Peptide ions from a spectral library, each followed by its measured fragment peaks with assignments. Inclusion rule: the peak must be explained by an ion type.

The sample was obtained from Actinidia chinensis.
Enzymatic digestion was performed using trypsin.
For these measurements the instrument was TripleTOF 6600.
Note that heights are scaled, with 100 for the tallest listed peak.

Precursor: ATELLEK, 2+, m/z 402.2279
129.102|3 (y1-H2O)
130.087|3 (y1-NH3)
145.096|13 (a2)
147.111|8 (y1)
155.081|3 (b2-H2O)
173.091|21 (b2)
231.098|1 (internal TE)
243.135|2 (internal EL)
276.154|5 (y2)
284.125|5 (b3-H2O)
302.135|2 (b3)
366.712|5 (y6++)
389.241|8 (y3)
393.226|28 (precursor-H2O++)
415.221|2 (b4)
502.323|15 (y4)
613.359|7 (y5-H2O)
631.367|100 (y5)
639.335|10 (b6-H2O)
657.355|1 (b6)
714.409|2 (y6-H2O)
732.417|36 (y6)
Probability: 0.99

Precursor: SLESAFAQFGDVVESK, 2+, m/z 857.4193
173.128|92 (a2)
314.171|42 (internal DVV)
330.168|21 (b3)
345.174|26 (y3-H2O)
363.187|32 (y3)
377.183|21 (internal SAFA)
470.226|42 (b5-H2O)
488.235|42 (b5)
561.313|21 (y5)
617.288|41 (b6-H2O)
733.376|60 (y7)
848.908|21 (precursor-NH3++)
880.441|79 (y8)
991.478|42 (y9-NH3)
1008.493|32 (y9)
1079.535|100 (y10)
1209.565|16 (y11-NH3)
1226.595|63 (y11)
1384.661|26 (y13)
Probability: 0.99

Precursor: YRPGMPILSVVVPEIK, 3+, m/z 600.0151
130.085|9 (y1-NH3)
199.143|9 (internal VV)
260.196|21 (y2)
320.167|9 (b2)
351.676|18 (b6++)
486.292|58 (y4)
499.267|18 (b9-H2O++)
577.291|12 (a5)
585.360|52 (y5)
605.290|58 (b5)
684.427|96 (y6)
783.500|37 (y7)
815.429|46 (b7)
870.528|100 (y8)
983.610|27 (y9)
997.534|22 (b9-H2O)
1015.545|19 (b9)
Probability: 0.99

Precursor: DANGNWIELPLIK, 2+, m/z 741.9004
187.071|16 (b2)
211.146|11 (internal LP)
260.195|13 (y2)
301.114|9 (b3)
324.229|7 (internal LPL)
358.134|11 (b4)
455.150|19 (b5-NH3)
470.334|66 (y4)
472.185|11 (b5)
583.419|23 (y5)
641.235|23 (b6-NH3)
658.262|14 (b6)
694.445|7 (y6-H2O)
712.457|79 (y6)
754.313|14 (b7-NH3)
825.541|100 (y7)
883.362|7 (b8-NH3)
900.390|7 (b8)
995.446|7 (b9-H2O)
1011.623|54 (y8)
1013.453|9 (b9)
1125.655|13 (y9)
1182.685|29 (y10)
Probability: 0.99

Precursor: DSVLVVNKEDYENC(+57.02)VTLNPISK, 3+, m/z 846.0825
136.079|16 (imm Y)
234.144|24 (y2)
284.123|28 (b3-H2O)
302.135|49 (b3)
397.207|12 (b4-H2O)
415.211|16 (b4)
444.281|61 (y4)
514.287|21 (b5)
558.322|34 (y5)
613.358|24 (b6)
671.403|38 (y6)
772.460|100 (y7)
871.521|73 (y8)
1031.552|25 (y9)
1053.016|24 (y18-NH3++)
1061.531|45 (y18++)
1118.064|12 (y19++)
1145.592|20 (y10)
1262.635|24 (b11)
1274.626|16 (y11)
1391.689|28 (b12)
1665.736|15 (b14)
2022.982|45 (y17)
Probability: 0.90

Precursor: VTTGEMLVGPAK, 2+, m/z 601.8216
173.130|34 (a2)
201.125|25 (b2)
284.162|5 (b3-H2O)
315.201|3 (y3)
372.226|13 (y4)
471.292|10 (y5)
492.764|8 (y10-H2O++)
501.767|8 (y10++)
552.297|6 (y11++)
584.377|5 (y6)
715.415|19 (y7)
831.432|6 (b8)
844.445|4 (y8)
901.481|16 (y9)
1002.518|100 (y10)
1103.572|16 (y11)
Probability: 0.90